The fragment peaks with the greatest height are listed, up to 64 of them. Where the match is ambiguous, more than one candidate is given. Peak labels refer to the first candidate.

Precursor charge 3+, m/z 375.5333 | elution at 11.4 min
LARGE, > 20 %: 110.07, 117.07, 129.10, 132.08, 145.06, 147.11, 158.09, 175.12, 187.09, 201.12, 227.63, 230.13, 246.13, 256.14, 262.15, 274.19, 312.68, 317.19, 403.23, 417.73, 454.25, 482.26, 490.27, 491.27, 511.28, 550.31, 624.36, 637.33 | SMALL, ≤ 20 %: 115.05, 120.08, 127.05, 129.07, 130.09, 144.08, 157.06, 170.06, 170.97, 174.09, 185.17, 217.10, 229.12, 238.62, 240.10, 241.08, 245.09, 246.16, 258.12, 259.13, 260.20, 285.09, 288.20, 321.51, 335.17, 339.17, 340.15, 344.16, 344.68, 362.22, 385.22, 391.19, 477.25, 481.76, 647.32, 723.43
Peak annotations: 175.12 (y1 +R), 246.16 (y2 +A), 317.19 (y3 +A), 454.25 (y4 +H), 227.63 (y4++), 511.28 (y5 +G), 256.14 (y5++), 624.36 (y6 +L), 312.68 (y6++), 723.43 (y7 +V), 362.22 (y7++), 145.06 (b2 +GS), 158.09 (y1-NH3), 417.73 (y8-H2O++), 481.76 (y9-H2O++), 482.26 (y9-NH3++), 127.05 (b2-H2O), 117.07 (a2), 201.12 (EV-CO internal), 229.12 (EV internal), 110.07 (H immonium)
Suggested sequence: GSQEVLGHAAR, 99%
Modifications: none
Monoisotopic mass: 1123.5734 Da
Precursor error: +4.1 ppm
Share of listed intensity explained: 49%
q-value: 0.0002
Protein match: Man(5)GlcNAc(2)-PP-dolichol translocation protein RFT1 (RFT1, Q96AA3)
Position in protein: 2-12
Protein's organism: Homo sapiens
Precursor neutral mass: 1123.578 Da
Residues the ladder does not order: G1-S2, Q3-E4

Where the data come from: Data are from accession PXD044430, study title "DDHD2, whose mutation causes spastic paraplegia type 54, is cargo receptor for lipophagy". Organism of origin: Homo sapiens. 293T cells transfected with FLAG-DDHD2, treated 24 h with oleic acid, lysed in NP-40; anti-FLAG immunoprecipitation, FLAG peptide elution; LC-MS/MS on Orbitrap Fusion Lumos. The sample: strain: 293T; material: cell lysate; genotype: FLAG-DDHD2 overexpression; treatment: oleic acid; extract: anti-FLAG immunoprecipitation. Digestion of the proteins employed trypsin. Recorded with HCD fragmentation (instrument: Orbitrap Fusion Lumos).